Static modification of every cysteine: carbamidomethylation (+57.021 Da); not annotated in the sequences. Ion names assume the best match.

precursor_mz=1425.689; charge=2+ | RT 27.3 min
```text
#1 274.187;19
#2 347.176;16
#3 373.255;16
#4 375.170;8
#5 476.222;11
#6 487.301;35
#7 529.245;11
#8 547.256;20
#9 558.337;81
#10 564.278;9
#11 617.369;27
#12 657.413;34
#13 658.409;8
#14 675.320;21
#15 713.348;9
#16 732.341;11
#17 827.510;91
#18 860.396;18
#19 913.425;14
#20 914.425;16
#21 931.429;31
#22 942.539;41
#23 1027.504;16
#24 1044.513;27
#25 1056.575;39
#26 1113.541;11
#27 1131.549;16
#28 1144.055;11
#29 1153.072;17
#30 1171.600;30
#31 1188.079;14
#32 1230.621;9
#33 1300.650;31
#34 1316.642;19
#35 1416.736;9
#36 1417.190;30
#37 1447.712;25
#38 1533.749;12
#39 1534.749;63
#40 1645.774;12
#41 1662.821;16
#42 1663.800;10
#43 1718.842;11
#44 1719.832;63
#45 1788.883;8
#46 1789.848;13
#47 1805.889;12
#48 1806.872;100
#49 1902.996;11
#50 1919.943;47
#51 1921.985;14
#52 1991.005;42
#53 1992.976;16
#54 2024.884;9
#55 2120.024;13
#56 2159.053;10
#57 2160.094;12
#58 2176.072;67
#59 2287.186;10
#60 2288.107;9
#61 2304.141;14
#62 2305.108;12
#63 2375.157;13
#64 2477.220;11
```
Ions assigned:
y2: 274.19
a4: 347.18
y3: 373.26
b4: 375.17
b5: 476.22
y4: 487.30
b6-H2O: 529.25
b6: 547.26
y5: 558.34
y6: 657.41
b7: 675.32
b8: 732.34
y8: 827.51
b9: 860.40
b10-H2O: 913.43
b10-H2O M+1: 914.43
b10: 931.43
y9: 942.54
b11-NH3: 1027.50
b11: 1044.51
y10: 1056.58
b12-H2O: 1113.54
b12: 1131.55
y22-NH3^2+: 1144.06
y11: 1171.60
y23^2+: 1188.08
y12: 1300.65
b14: 1316.64
precursor-NH3^2+: 1417.19
y13: 1447.71
y14: 1534.75
y15-NH3: 1645.77
y15: 1662.82
y16: 1719.83
y17-H2O: 1788.88
y17-NH3: 1789.85
y17: 1806.87
y18: 1919.94
y19: 1991.01
y21-NH3: 2159.05
y21: 2176.07
y22: 2304.14
y23: 2375.16
Proposed sequence: MSGVTAQGQALSGQSFEDNN[Deamidated]GLVANVVR
Posterior probability: 98%
Next best: none
Mods: deamidation on N20 | Elemental formula: C118H192N36O44S | Bonds covered: 22 of 27 | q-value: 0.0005

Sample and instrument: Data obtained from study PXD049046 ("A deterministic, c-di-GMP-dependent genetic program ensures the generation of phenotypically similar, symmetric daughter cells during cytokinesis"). Sample origin: Myxococcus xanthus. Sample conditions: material: cells; treatment: biotin 100 µM and cephalexin 35 µg/ml; time: 4 h; medium: 1% CTT liquid medium; extract: streptavidin enrichment of biotinylated proteins, on-bead tryptic digest. Enzyme used for proteolysis: trypsin. Mass spectrometer: Orbitrap Exploris 480. Fragmentation method: HCD.